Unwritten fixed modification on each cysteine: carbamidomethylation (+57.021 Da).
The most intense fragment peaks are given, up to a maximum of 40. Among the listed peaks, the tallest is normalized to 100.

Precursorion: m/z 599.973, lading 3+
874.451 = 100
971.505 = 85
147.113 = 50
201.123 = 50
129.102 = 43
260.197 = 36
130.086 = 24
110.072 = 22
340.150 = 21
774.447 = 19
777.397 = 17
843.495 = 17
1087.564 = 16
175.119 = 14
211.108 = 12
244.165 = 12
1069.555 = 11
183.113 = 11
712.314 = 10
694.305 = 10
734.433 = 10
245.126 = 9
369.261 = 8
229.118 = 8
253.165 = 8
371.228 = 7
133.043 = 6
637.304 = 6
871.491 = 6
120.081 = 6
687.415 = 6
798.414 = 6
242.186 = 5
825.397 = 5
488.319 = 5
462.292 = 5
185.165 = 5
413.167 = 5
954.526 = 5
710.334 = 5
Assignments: 175.119 [y1 +R], 488.319 [y4 +ILS], 687.415 [y6 +AQ], 774.447 [y7 +S], 637.304 [b7], 245.126 [y2-NH3], 110.072 [immonium H], 133.043 [immonium C(cam)]
Sequence: TANHAAAACGVSAQILSR
P(correct): 0.90
Next best: nothing close
Modifications: only the fixed ones
Elemental formula: C73H124N26O25S
Share of listed intensity explained: 12%
Bond coverage: 5 of 17
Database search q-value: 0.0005
Order not fixed by the main ion series: T1-A7, A8-V11, A13-Q14, I15-S17

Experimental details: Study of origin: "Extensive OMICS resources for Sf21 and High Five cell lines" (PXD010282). Organisms in this study: Spodoptera frugiperda and Trichoplusia ni. Experimental condition: strain: Sf21; material: cells; extract: tryptic peptides, high pH reversed-phase prefractionated; method: MaxQuant Andromeda peak list, HCD FTMS. The protease used was trypsin. Charge deconvolution was applied to those fragments whose charge was readable.